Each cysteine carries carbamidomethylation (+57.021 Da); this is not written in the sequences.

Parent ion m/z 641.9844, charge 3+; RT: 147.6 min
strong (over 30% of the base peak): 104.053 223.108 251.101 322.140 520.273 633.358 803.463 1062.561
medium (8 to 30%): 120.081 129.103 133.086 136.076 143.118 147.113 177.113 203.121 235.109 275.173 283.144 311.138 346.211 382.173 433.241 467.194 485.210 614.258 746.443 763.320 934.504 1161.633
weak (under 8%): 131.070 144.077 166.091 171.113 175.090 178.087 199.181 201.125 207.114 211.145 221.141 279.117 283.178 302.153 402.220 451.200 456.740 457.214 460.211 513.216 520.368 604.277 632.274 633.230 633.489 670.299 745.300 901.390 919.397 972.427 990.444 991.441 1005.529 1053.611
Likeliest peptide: SYAYFMVGAMGLLSSAGAK - 99%
Precursor mass error: +2.2 ppm
Cleavages seen: 16 of 18
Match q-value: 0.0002
Source protein: Cytochrome b-c1 complex subunit Rieske, mitochondrial (RIP1, P08067)
Location: 54-72
Taxon: Saccharomyces cerevisiae
Order not fixed by the main ion series: S1-Y2, G17-A18
Assigned peaks:
104.053	M immonium
120.081	F immonium
129.103	y1-18
136.076	Y immonium
143.118	int. GL-28
147.113	y1
171.113	int. GL
201.125	y2-17
207.114	int. YA-28
223.108	a2
235.109	int. YA
251.101	b2
275.173	y3
279.117	int. FM
283.144	int. YF-28
302.153	int. MGL
311.138	int. YF
322.140	b3
346.211	y4
433.241	y5
467.194	b4-18
485.210	b4
513.216	int. AYFM
520.273	y6
604.277	a5
614.258	b5-18
632.274	b5
633.358	y7
745.300	b6-18
746.443	y8
763.320	b6
803.463	y9
901.390	b8-18
919.397	b8
934.504	y10
972.427	b9-18
990.444	b9
1005.529	y11
1062.561	y12
1161.633	y13

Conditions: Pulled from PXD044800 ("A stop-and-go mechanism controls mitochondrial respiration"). Species sampled: Saccharomyces cerevisiae. The digestion used trypsin. The measurements were made on Orbitrap Exploris 480.